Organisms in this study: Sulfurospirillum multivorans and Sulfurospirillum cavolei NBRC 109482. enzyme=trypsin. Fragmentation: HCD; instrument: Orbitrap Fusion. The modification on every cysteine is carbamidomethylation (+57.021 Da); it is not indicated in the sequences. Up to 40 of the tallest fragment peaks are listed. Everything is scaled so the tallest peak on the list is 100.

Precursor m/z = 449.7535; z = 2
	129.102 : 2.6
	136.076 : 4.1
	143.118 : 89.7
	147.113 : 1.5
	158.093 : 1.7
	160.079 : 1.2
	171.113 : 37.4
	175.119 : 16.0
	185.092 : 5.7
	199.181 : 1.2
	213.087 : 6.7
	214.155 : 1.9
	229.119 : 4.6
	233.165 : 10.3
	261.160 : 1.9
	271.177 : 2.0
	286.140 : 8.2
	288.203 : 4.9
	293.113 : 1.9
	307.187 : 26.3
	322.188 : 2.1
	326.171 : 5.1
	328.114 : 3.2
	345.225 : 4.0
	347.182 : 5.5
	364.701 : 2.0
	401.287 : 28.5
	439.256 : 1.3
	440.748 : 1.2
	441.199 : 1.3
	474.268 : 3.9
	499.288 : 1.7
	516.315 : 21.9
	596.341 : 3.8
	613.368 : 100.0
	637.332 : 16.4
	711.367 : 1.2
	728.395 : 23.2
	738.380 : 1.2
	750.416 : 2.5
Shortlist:
#1 GLDPDLLR 0.99
Modifications: none
Theoretical neutral mass: 897.4920 Da
Precursor mass error: +0.5 ppm
From protein: histidine kinase (cheA, A0AA86AL82)
Residues: 411-418
Organism: Sulfurospirillum multivorans
Stretches of unproven order: G1-L2
Fragment matches:
mz,ion
613.368,y5
143.118,a2
171.113,b2
401.287,y3
307.187,y5++
728.395,y6
516.315,y4
175.119,y1
286.140,b3
213.087,DP internal
185.092,DP-CO internal
326.171,LDP internal
288.203,y2
229.119,LD internal
596.341,y5-NH3
328.114,DPD internal
364.701,y6++
271.177,y2-NH3
158.093,y1-NH3
499.288,y4-NH3
439.256,PDLL internal
441.199,LDPD internal
440.748,prec-H2O++
711.367,y6-NH3